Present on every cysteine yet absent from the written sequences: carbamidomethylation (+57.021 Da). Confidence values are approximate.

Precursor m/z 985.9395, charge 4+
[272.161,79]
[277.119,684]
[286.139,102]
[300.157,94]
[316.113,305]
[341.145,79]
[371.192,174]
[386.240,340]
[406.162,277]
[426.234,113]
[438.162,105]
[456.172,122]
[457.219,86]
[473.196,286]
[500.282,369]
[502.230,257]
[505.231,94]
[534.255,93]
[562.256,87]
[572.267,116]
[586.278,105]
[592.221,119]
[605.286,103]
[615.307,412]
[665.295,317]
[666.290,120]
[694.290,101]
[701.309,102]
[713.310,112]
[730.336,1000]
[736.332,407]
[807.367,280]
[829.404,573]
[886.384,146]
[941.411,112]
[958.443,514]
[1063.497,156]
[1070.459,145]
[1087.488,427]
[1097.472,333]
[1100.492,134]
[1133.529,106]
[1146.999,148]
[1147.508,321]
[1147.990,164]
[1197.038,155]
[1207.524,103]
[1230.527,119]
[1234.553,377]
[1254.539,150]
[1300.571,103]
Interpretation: LGEAMYAAQQGSAEGGDAKADDGVVDAEFEEVDDNKPAA
ID confidence: probable, 90%
Modifications: none | Formula: C164H250N44O67S | Theoretical neutral mass: 3939.7229 Da | Backbone bonds with an ion: 18 of 38 | From protein: Chaperone protein DnaK (dnaK, P20442) | Organism: Caulobacter vibrioides | Measured neutral mass: 3939.729 Da
Assignments: y7 (730.336), EF internal (277.119), y8 (829.404), y9 (958.443), y10 (1087.488), y6 (615.307), b7 (736.332), y11 (1234.553), y5 (500.282), y4 (386.240), b23²⁺ (1097.472), b24²⁺ 13C (1147.508), b6 (665.295), DAE internal (316.113), DDNK internal (473.196), b8 (807.367), EFE internal (406.162), b5 (502.230), b4 (371.192), b10 (1063.497), b24²⁺ (1146.999), y10-NH3 (1070.459), y24-NH3²⁺ (1230.527), y9-NH3 (941.411), y7-NH3 (713.310), b12 (1207.524), VDA internal (286.139), FEEV internal (505.231), b3 (300.157), a3 (272.161)

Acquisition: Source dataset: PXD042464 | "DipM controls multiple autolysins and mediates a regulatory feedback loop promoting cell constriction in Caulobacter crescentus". Sample organism: Caulobacter vibrioides. Conditions of this sample: strain: NA1000 derivative; material: cells; extract: anti-FLAG co-immunoprecipitation after formaldehyde crosslinking. Digested with trypsin. Measured on Q Exactive Plus (HCD).